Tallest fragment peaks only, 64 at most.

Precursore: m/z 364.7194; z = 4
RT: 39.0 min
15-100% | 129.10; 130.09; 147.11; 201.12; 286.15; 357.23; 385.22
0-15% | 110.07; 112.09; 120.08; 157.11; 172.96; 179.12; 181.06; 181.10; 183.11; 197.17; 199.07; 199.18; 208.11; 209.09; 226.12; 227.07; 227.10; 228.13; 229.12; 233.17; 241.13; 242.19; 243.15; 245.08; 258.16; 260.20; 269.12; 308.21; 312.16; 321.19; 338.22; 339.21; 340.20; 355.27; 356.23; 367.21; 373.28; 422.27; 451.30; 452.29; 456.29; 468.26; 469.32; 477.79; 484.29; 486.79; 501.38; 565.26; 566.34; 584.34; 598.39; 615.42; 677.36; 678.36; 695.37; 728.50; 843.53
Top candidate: REVVEDINKLLK, probability 0.99
PTMs: none
Calculated monoisotopic mass: 1454.8457 Da
Explained intensity: 76%
Protein match: BAG family molecular chaperone regulator 5 (BAG5, Q9UL15)
Protein positions: 243-254
Organism: Homo sapiens
Observed mass: 1454.848 Da
Order not shown by the fragments: R1-E2
Annotation: 112.09 (immonium R-NH3), 129.10 (y1-H2O), 130.09 (y1-NH3), 147.11 (y1), 201.12 (internal-EV-CO), 227.07 (internal-ED-H2O), 228.13 (internal-IN), 229.12 (internal-EV), 242.19 (y2-H2O), 243.15 (internal-NK), 245.08 (internal-ED), 258.16 (a2), 260.20 (y2), 269.12 (b2-NH3), 286.15 (b2), 308.21 (y5^2+), 355.27 (y3-H2O), 356.23 (internal-INK), 357.23 (a3), 367.21 (b3-H2O), 373.28 (y3), 385.22 (b3), 422.27 (y7^2+), 456.29 (a4), 469.32 (internal-INKL), 477.79 (y8-H2O^2+), 484.29 (b4), 486.79 (y8^2+), 501.38 (y4), 598.39 (y5-NH3), 615.42 (y5), 728.50 (y6), 843.53 (y7)

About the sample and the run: Material from Homo sapiens was analysed. Cleavage enzyme: trypsin. Ion dissociation was performed by HCD.